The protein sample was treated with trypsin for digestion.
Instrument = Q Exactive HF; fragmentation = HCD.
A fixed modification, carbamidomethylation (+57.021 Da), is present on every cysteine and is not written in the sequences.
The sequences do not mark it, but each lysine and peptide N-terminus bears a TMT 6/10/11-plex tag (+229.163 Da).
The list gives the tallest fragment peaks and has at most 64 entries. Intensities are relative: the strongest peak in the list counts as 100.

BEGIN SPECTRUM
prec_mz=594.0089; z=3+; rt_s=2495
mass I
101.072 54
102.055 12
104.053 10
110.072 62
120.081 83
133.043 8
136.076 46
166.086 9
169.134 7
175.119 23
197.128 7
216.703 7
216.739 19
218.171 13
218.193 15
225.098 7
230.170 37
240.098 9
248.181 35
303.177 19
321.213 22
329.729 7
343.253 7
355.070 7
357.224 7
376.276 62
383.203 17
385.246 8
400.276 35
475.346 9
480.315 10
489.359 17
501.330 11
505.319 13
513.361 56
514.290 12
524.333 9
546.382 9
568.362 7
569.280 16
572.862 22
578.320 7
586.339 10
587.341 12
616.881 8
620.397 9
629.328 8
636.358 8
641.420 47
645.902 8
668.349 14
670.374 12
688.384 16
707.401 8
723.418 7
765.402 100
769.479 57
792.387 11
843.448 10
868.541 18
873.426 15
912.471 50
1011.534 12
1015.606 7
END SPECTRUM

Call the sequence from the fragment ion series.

The neutral mass of the precursor (m/z 594.0089, 3+) is 1779.005 Da.

Reading the y ions from the C-terminus, with water plus a proton (19.018) as the start:
y1 175.119: +156.101 = R
y2 303.177: +128.058 = Q
y4 569.280: +266.103 = a gap that fits E + H (order open)
y5 668.349: +99.069 = V
y6 765.402: +97.053 = P
y7 912.471: +147.069 = F
y8 1011.534: +99.063 = V
Remaining mass between the last y ion and MH+: 768.48 = a gap, not read here

From a start of one proton (1.007), the b ions read from the N-terminal end:
b2 400.276: +399.269 = a gap that fits A + V, or G + L/I, after taking off the terminal +229.16 (order open)
b3 513.361: +113.085 = L/I
b4 641.420: +128.059 = Q
b5 769.479: +128.059 = Q
b6 868.541: +99.062 = V
b7 1015.606: +147.065 = F

Together the steps give [399.269 Da]LQQVFPV[266.103 Da]QR, with each open stretch written as its mass. Leu and Ile weigh the same, so both are written L.

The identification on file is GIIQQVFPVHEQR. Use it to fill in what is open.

- [+229.1629]-GI: calculated 399.268, observed 399.269
- HE: calculated 266.102, observed 266.103
The whole peptide comes to 1778.999 Da, against 1779.005 measured.

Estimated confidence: 99%
Peaks accounted for: 175.119 is y1, 303.177 is y2, 569.280 is y4, 668.349 is y5, 765.402 is y6, 383.203 is y6²⁺, 912.471 is y7, 1011.534 is y8, 400.276 is b2, 513.361 is b3, 641.420 is b4, 769.479 is b5, 868.541 is b6, 1015.606 is b7, 169.134 is int PV-CO, 197.128 is int PV, 101.072 is Imm-Q, 102.055 is Imm-E, 110.072 is Imm-H, 120.081 is Imm-F, 230.170 is whole tag